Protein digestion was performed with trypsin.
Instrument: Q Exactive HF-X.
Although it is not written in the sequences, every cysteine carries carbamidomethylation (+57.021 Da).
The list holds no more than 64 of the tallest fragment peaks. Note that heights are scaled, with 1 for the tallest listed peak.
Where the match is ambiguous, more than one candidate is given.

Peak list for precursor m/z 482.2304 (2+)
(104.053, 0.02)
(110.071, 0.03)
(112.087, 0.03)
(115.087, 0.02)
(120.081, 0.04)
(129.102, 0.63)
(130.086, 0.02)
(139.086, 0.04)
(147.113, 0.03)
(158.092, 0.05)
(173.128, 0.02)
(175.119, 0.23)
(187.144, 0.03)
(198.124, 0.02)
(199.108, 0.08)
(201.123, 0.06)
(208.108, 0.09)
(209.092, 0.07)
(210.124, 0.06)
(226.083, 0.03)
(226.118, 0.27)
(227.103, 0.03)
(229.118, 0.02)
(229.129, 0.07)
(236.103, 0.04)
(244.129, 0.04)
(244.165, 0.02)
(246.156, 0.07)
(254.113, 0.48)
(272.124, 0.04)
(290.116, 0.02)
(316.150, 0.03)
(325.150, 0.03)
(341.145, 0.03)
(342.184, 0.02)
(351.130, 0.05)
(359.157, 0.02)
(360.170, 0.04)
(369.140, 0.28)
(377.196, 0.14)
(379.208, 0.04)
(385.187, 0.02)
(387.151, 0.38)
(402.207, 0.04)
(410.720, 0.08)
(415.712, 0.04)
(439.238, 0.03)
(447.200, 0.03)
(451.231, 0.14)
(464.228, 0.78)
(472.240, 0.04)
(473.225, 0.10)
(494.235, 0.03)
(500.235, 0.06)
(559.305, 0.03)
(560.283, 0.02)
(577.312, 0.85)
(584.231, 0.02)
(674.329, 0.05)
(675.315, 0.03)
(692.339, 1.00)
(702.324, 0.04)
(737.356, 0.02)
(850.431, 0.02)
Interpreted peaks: 175.12 is y1 | 246.16 is y2 | 377.20 is y3 | 464.23 is y4 | 577.31 is y5 | 692.34 is y6 | 410.72 is y7++ | 272.12 is b2 | 387.15 is b3 | 500.24 is b4 | 158.09 is y1-NH3 | 229.13 is y2-NH3 | 360.17 is y3-NH3 | 447.20 is y4-NH3 | 559.31 is y5-H2O | 560.28 is y5-NH3 | 674.33 is y6-H2O | 675.32 is y6-NH3 | 402.21 is y7-NH3++ | 254.11 is b2-H2O | 369.14 is b3-H2O | 244.13 is a2 | 359.16 is a3 | 472.24 is a4 | 473.23 is precursor-H2O++ | 173.13 is internal LS-CO | 201.12 is internal LS | 229.12 is internal DL | 290.12 is internal SMA | 316.15 is internal DLS | 104.05 is M immonium | 112.09 is R-NH3 immonium
Best match: (fo)-DKDLSMAR
Match confidence: probable, 90%
PTMs: formylation on the N-terminus | Calculated monoisotopic mass: 962.4491 Da | Share of listed intensity explained: 71% | Bond coverage: 7 of 7 | Precursor neutral mass: 962.446 Da | Order not shown by the fragments: none